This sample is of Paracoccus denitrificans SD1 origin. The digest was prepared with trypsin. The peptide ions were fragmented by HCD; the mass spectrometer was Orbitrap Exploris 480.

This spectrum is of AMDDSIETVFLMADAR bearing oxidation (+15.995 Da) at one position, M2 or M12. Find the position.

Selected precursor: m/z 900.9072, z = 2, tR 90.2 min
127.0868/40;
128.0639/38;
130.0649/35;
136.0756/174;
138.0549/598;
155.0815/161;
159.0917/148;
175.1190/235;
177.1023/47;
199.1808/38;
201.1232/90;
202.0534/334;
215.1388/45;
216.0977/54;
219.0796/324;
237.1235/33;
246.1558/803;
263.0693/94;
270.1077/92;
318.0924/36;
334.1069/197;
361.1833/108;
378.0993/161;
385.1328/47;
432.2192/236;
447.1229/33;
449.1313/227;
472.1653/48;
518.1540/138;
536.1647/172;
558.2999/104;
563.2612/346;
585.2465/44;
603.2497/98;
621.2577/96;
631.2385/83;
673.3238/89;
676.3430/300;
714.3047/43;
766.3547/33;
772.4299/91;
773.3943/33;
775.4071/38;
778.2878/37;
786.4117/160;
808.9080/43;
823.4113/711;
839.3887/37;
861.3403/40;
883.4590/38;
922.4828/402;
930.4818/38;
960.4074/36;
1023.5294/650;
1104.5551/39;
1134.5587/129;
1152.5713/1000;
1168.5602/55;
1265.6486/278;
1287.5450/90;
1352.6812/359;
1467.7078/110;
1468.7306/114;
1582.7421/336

Judged by y7 at 823.4113, y9 at 1023.5294 and y10 at 1152.5713, the fit is to M2 and not to M12. Position of the modification: M2. Written out: AM[Oxidation]DDSIETVFLMADAR.

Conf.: secure
Peak assignments: 155.0815 (b2-CH4SO), 175.1190 (y1), 201.1232 (internal SI), 219.0796 (b2), 246.1558 (y2), 263.0693 (internal M[Oxidation]D), 270.1077 (b3-CH4SO), 318.0924 (internal DDS), 334.1069 (b3), 361.1833 (y3), 378.0993 (internal M[Oxidation]DD), 385.1328 (b4-CH4SO), 432.2192 (y4), 449.1313 (b4), 472.1653 (b5-CH4SO), 518.1540 (b5-H2O), 536.1647 (b5), 563.2612 (y5), 585.2465 (b6-CH4SO), 631.2385 (b6-H2O), 676.3430 (y6), 778.2878 (b7), 823.4113 (y7), 922.4828 (y8), 960.4074 (b9-H2O), 1023.5294 (y9), 1134.5587 (y10-H2O), 1152.5713 (y10), 1265.6486 (y11), 1352.6812 (y12), 1467.7078 (y13), 1582.7421 (y14)